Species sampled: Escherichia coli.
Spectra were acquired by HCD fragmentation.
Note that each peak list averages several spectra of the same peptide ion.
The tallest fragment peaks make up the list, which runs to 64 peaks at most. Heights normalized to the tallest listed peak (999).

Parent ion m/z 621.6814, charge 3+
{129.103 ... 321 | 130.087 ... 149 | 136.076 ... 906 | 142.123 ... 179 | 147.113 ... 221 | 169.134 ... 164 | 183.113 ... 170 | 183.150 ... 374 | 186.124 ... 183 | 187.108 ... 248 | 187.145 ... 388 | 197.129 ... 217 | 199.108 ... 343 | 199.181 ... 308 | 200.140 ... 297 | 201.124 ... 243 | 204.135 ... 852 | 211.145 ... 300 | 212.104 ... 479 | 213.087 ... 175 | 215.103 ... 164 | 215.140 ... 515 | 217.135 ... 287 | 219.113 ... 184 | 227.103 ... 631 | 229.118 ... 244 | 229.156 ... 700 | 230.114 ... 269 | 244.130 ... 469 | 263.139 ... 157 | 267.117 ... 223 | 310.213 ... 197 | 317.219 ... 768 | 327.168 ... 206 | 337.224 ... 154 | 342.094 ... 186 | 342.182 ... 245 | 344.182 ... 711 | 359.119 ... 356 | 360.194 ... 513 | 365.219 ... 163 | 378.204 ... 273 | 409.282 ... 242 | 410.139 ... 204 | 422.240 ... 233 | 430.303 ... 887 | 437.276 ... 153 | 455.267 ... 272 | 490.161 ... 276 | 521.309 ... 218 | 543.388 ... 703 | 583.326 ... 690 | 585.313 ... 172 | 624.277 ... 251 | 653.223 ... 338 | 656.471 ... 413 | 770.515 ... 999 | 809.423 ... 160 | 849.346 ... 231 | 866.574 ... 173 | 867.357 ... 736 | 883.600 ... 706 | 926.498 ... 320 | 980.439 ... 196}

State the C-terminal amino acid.
That is lysine (K).

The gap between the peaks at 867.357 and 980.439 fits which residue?
A gap of 113.082 fits leucine or isoleucine (L/I), residue mass 113.084.

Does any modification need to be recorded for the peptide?
No reportable modification.

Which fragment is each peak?
129.103 [y1-H2O], 130.087 [y1-NH3], 136.076 [imm(Y)], 147.113 [y1], 186.124 [y2-H2O], 187.108 [y2-NH3], 187.145 [a2], 197.129 [b2-H2O], 201.124 [DI-CO internal], 204.135 [y2], 215.140 [b2], 229.118 [DI internal], 317.219 [y3], 359.119 [DQD internal], 360.194 [b3-H2O], 378.204 [b3], 410.139 [YMD internal], 430.303 [y4], 490.161 [MDQD internal], 543.388 [y5], 624.277 [b5], 656.471 [y6], 770.515 [y7], 849.346 [b7-H2O], 866.574 [y8-NH3], 867.357 [b7], 883.600 [y8], 980.439 [b8]

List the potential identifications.
LTYMDQDILNLILLGK 0.99

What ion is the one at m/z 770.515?
m/z 770.515 is y7: the last 7 residues (NLILLGK), charge 1+.

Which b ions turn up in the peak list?
b2, b3, b5, b7 and b8.

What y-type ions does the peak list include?
y1, y2, y3, y4, y5, y6, y7 and y8.

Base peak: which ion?
The ion observed at m/z 770.515 is y7. It represents the last 7 residues (NLILLGK), charge 1+.